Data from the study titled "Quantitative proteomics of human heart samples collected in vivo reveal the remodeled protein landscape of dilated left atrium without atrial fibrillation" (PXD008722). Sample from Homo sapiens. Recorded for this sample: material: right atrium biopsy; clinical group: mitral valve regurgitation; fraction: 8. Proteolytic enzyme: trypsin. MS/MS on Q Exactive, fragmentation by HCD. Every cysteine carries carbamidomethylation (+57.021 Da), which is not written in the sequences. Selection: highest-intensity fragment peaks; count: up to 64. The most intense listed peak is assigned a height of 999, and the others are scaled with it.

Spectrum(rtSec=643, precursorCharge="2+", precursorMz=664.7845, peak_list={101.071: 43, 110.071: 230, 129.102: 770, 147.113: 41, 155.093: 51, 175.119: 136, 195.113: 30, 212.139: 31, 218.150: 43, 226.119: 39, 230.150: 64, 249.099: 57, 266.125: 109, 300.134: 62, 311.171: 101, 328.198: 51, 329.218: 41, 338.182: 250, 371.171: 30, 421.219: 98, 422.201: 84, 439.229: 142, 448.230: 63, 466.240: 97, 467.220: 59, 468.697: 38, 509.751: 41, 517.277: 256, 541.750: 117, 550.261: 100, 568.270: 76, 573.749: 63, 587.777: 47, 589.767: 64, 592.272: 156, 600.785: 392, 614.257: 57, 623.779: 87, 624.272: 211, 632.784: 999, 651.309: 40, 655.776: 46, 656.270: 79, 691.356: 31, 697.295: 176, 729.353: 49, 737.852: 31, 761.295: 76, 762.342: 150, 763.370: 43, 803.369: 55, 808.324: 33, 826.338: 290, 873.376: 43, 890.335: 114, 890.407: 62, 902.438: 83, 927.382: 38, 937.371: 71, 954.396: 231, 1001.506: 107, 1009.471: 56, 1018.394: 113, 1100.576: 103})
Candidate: (pyro)-QAKQEM(ox)M(ox)EYR
Confidence: 99%
Alternatives: none found
Elemental formula: C54H85N15O20S2; Monoisotopic mass: 1327.5537 Da; Precursor mass error: +0.6 ppm; Share of listed intensity explained: 47%; Protein's organism: Homo sapiens; Precursor neutral mass: 1327.554 Da
Fragment matches:
175.12,y1
338.18,y2
467.22,y3
614.26,y4
761.30,y5
890.34,y6
1018.39,y7
573.75,y8++
311.17,b3
439.23,b4
568.27,b5
826.34,y6-CH4SO
954.40,y7-CH4SO
541.75,y8-CH4SO++
421.22,b4-H2O
422.20,b4-NH3
550.26,b5-H2O
651.31,b6-CH4SO
697.30,b6-H2O
927.38,b8-CH4SO
632.78,precursor-CH4SO++
655.78,precursor-H2O++
656.27,precursor-NH3++
328.20,internal AKQ
101.07,Q immonium
Likely interfering peptide: TKVVVTMEHSAK/2 at m/z 665.36, with y1 147.11, y2 218.15, b2 230.15, b3 329.22, y7 803.37, y8 902.44, y9 1001.51, y10 1100.58